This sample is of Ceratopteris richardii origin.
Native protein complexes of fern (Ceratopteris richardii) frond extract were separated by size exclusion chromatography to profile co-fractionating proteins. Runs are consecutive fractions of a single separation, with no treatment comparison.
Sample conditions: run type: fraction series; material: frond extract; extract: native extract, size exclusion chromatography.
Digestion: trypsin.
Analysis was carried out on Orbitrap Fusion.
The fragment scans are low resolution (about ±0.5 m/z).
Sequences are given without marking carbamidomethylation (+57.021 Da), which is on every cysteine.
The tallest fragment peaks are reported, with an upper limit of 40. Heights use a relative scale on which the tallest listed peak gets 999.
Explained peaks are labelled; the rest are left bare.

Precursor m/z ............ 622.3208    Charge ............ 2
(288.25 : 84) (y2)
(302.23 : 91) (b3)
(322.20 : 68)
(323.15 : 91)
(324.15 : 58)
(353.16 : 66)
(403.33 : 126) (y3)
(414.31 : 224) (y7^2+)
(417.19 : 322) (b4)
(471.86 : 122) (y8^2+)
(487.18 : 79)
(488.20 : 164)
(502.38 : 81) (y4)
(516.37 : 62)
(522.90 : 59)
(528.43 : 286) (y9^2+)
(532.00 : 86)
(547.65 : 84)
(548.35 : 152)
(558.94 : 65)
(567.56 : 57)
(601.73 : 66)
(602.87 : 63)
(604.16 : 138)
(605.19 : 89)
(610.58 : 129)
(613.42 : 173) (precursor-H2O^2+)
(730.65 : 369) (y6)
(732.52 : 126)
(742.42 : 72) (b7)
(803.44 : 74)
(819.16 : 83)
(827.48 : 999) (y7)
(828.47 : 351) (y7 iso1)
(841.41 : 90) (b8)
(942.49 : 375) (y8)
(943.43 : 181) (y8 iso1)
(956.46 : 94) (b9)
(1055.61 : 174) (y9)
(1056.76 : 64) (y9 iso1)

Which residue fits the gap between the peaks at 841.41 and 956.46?
The residue matching the gap of 115.05 is aspartate (D), residue mass 115.03.

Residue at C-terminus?
Arginine, symbol R.

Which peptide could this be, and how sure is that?
#1 GMLDPLDVDLR [99%]

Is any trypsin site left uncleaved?
No missed sites.

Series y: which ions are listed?
y2, y3, y4, y6, y7, y8 and y9.

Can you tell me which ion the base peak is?
Ion y7 is the peak at m/z 827.48: the last 7 residues (PLDVDLR), charge 1+.